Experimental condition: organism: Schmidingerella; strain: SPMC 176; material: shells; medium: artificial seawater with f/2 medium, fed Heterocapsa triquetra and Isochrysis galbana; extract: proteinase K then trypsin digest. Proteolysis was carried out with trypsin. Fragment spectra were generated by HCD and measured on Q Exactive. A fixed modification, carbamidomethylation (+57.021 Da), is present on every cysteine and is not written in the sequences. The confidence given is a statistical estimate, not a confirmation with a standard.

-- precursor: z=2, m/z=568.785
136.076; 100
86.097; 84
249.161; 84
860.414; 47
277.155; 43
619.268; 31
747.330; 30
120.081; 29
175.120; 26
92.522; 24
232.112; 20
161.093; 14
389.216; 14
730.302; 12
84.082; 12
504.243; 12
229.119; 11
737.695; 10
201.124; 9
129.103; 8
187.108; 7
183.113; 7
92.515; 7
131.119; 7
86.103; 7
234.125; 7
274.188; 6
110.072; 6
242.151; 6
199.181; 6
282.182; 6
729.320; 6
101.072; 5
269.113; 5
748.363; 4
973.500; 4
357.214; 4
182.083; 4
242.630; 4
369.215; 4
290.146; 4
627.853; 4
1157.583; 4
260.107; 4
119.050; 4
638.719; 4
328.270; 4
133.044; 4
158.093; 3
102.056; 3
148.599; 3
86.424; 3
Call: YLLQDDVDR (99%)
Modifications: none; Formula: C49H77N13O18; Theoretical neutral mass: 1135.5510 Da; Share of listed intensity explained: 66%; Backbone bonds with an ion: 8 of 8; Order taken from the database: none
Peak annotations: 175.120: y1+; 290.146: y2+; 389.216: y3+; 504.243: y4+; 619.268: y5+; 747.330: y6+; 860.414: y7+; 973.500: y8+; 277.155: b2+; 158.093: y1-NH3+; 729.320: y6-H2O+; 730.302: y6-NH3+; 249.161: a2+; 242.151: internal-LQ; 86.097: imm. L/I; 101.072: imm. Q; 136.076: imm. Y